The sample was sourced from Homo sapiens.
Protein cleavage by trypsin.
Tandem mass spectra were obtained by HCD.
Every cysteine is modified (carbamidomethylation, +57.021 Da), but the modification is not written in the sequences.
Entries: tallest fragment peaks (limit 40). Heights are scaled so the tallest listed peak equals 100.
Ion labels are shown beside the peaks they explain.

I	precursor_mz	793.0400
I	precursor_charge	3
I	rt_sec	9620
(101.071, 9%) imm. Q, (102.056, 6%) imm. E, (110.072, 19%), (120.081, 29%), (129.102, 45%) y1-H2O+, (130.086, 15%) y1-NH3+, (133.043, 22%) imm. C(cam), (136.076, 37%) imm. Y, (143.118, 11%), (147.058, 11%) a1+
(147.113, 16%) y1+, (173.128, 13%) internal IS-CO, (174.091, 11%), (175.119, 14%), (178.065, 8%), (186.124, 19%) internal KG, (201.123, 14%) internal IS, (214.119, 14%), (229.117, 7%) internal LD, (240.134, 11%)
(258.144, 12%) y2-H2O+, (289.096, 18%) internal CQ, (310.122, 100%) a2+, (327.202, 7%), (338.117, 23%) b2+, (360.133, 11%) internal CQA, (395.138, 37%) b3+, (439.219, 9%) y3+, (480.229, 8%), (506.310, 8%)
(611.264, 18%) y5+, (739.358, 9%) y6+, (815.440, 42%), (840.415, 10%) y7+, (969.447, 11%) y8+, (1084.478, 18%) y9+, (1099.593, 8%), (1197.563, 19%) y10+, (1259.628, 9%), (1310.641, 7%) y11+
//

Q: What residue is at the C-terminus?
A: Residue: lysine (K).

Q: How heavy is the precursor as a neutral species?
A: Evaluating 3 × (m/z − 1.00728) gives 2376.098 Da.

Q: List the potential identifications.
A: (carb)-MYGISLCQAILDETKGDYEK
Estimated confidence: 99%

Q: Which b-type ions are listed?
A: b2 and b3.